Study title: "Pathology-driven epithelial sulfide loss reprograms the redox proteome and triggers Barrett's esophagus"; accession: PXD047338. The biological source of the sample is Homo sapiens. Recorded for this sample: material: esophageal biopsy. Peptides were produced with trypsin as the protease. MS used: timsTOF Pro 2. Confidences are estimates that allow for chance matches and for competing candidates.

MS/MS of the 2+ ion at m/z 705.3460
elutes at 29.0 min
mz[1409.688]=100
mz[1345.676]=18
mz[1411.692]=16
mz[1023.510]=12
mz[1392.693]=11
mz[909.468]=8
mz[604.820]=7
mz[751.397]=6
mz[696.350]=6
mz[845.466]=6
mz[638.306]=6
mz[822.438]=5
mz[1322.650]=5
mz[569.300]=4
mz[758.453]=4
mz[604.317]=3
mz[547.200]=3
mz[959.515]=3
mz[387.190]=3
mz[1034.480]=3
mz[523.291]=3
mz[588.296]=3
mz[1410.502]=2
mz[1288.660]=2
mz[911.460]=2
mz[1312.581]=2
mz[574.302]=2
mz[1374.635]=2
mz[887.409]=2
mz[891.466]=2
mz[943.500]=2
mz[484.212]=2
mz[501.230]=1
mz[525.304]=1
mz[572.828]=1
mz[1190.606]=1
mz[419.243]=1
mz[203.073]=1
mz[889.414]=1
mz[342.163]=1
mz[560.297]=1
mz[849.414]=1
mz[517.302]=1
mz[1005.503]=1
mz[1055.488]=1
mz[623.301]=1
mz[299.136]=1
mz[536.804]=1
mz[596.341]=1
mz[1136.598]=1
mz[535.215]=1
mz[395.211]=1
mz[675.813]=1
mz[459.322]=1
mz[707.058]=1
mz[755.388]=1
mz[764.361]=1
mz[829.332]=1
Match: SDALNSAIDKM(ox)TK
Confidence: 99%
Formula: C57H100N16O23S
Matched intensity: 62%
Bonds covered: 9 of 12
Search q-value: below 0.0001
Source protein: Catenin alpha-1 (CTNNA1, P35221)
Order not shown by the fragments: K10-K13
Labelled peaks: {"y4": 523.29, "y5": 638.31, "y6": 751.40, "y7": 822.44, "y8": 909.47, "y9": 1023.51, "y10": 1136.60, "y11(2+)": 604.32, "y12": 1322.65, "b4": 387.19, "b5": 501.23, "b9": 887.41, "y8-CH4SO": 845.47, "y8-H2O": 891.47, "y9-CH4SO": 959.52, "y9-H2O": 1005.50, "y10-NH3(2+)": 560.30, "y11-NH3": 1190.61, "b12-H2O(2+)": 623.30, "parent-H2O(2+)": 696.35, "parent": 1409.69}